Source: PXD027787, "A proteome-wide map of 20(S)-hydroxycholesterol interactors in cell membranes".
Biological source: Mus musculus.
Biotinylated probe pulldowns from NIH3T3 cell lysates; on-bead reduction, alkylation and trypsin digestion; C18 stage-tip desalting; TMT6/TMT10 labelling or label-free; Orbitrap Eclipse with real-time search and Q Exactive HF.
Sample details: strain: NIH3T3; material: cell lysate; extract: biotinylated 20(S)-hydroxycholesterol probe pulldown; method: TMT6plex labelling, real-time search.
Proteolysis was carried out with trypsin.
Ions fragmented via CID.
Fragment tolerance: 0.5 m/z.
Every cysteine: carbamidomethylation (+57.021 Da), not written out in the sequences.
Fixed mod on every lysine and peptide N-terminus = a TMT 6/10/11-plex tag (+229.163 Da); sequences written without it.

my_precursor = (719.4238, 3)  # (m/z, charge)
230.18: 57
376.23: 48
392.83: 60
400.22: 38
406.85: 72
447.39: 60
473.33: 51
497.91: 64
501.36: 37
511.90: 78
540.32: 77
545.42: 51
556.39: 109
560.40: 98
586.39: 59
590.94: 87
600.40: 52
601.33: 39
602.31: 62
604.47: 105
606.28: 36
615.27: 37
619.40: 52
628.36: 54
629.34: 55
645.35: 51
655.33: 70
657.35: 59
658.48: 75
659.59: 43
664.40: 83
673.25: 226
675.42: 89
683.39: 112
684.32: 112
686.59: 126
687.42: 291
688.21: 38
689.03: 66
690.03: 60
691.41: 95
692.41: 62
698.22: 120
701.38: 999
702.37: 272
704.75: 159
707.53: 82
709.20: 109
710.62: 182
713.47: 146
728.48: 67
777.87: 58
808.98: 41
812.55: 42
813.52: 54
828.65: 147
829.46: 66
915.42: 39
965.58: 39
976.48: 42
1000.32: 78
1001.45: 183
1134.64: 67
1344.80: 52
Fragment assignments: y3 400.22, y4 501.36, y5 602.31, y6 701.38, y8 976.48, y10 1134.64, y12 1344.80, y12++ 673.25, b4 812.55, b6++ 511.90, b7++ 540.32, b8++ 590.94, b10++ 728.48, b12++ 828.65, y6-H2O 683.39, y6-NH3 684.32, y6 isotope 702.37
Proposed peptide: KGPAPLGTFQVTTPQR
Estimated confidence: near certain, 99%
Modifications: only the fixed ones
Molecular formula: C92[13C]8H164N24[15N]2O26
Calculated monoisotopic mass: 2155.2519 Da
Intensity explained: 40%
Bond coverage: 8 of 15
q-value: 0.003
Protein match: Delta(14)-sterol reductase LBR (Lbr, Q3U9G9)
Species: Mus musculus
Precursor neutral mass: 2155.250 Da
Residues the ladder does not order: K1-A4, P5-L6, F9-Q10, P14-R16